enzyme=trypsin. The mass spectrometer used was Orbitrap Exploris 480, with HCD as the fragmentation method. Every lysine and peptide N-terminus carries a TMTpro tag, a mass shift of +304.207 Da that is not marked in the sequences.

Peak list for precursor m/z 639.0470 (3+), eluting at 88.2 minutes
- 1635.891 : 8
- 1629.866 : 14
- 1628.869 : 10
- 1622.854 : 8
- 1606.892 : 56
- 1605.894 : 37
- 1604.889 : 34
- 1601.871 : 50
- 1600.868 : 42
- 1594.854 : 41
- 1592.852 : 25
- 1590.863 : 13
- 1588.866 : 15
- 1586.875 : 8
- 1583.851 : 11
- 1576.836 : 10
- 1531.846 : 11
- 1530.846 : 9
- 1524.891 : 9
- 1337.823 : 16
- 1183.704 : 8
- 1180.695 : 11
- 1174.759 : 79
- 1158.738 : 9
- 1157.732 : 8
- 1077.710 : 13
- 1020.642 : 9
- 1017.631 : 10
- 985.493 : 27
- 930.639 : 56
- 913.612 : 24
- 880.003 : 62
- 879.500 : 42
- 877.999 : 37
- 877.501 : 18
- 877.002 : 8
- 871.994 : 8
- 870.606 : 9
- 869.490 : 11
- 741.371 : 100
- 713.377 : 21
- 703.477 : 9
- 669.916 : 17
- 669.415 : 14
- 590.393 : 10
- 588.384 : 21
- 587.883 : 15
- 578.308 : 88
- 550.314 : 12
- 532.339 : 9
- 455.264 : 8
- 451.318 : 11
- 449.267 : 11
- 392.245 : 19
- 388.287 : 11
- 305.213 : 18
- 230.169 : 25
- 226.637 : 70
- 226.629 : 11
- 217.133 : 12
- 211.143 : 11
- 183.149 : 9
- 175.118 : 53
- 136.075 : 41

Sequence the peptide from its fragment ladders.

The neutral mass is 1914.119 Da for the 3+ precursor at m/z 639.0470.

y ions, from the C-terminus, starting at water plus a proton (19.018):
y1 175.118: +156.100 = R
y ion 930.639: +755.521 = a gap, not read here
y ion 1077.710: +147.071 = F
y ion 1174.759: +97.049 = P
y ion 1337.823: +163.064 = Y
The whole peptide (MH+) lies 577.30 above the last y ion, matching maybe S + W, after taking off the terminal +304.21; order not shown

b ions in order from the N-terminus, measured from a proton (1.007):
b1 392.245: +391.238 = S with the terminal +304.21
b2 449.267: +57.022 = G
b3 578.308: +129.041 = E
b4 741.371: +163.063 = Y
b6 985.493: +244.122 = maybe F + P, or L/I + M; order not shown

The steps fix SGEYPF[gap 755.521]R, where a mass stands for residues that they leave open.

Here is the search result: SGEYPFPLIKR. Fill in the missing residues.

PLIK[TMTpro] accounts for the 755.521 gap (calc. 755.523).
Whole peptide: calculated 1914.122 Da, measured 1914.119.

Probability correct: 0.99
Annotation: 175.118: y1 | 930.639: y5 | 1077.710: y6 | 1174.759: y7 | 587.883: y7^2 | 1337.823: y8 | 669.415: y8^2 | 392.245: b1 | 449.267: b2 | 578.308: b3 | 741.371: b4 | 985.493: b6 | 590.393: y2-NH3 | 703.477: y3-NH3 | 913.612: y5-NH3 | 1157.732: y7-NH3 | 550.314: a3 | 713.377: a4 | 455.264: internal PFPL | 136.075: immonium Y | 305.213: whole tag | 588.384: y7^2 M+1 | 669.916: y8^2 M+1 | 1158.738: y7-NH3 M+1